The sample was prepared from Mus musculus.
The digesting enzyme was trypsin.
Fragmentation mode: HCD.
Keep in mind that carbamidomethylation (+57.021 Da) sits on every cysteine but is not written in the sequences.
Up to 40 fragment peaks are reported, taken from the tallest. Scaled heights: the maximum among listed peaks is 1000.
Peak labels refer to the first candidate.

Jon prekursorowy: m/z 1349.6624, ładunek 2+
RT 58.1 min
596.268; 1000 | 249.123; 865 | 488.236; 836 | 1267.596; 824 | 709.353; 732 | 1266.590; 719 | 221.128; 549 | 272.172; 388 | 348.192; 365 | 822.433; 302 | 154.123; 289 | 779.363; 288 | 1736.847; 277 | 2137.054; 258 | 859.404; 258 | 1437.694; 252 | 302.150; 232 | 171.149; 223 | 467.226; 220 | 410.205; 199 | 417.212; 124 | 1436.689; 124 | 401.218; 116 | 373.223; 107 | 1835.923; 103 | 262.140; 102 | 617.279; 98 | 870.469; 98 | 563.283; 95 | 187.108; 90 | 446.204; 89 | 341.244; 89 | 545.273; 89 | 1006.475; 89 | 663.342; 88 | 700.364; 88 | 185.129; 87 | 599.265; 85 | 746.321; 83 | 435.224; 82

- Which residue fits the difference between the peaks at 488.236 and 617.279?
  Gap of 129.043 observed, consistent with residue mass 129.043 for glutamate (E).

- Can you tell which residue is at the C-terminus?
  K = lysine.

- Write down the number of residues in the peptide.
  It contains 24 residues.

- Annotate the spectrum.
  262.140 y2 +DK, 488.236 y4 +PE, 617.279 y5 +E, 746.321 y6 +E, 859.404 y7 +L, 1006.475 y8 +F, 1266.590 y10 +PY, 1436.689 y12 +GL, 249.123 b2 +TF, 348.192 b3 +V, 435.224 b4 +S, 563.283 b5 +Q, 599.265 y5-H2O, 417.212 b4-H2O, 545.273 b5-H2O, 221.128 a2, 187.108 VS internal, 302.150 PGF internal, 401.218 PGFV internal, 779.363 PYFLEE internal, 1267.596 y10 isotope

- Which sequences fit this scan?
  1. TFVSQPGFVGLEGLPYFLEEPEDK 99%

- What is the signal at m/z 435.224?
  m/z 435.224, ion b4, the first 4 residues (TFVS), charge 1+.

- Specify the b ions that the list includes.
  b2, b3, b4 and b5.

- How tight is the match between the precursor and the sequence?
  That is an error of -4.1 ppm, since the calculated m/z is 1349.6680.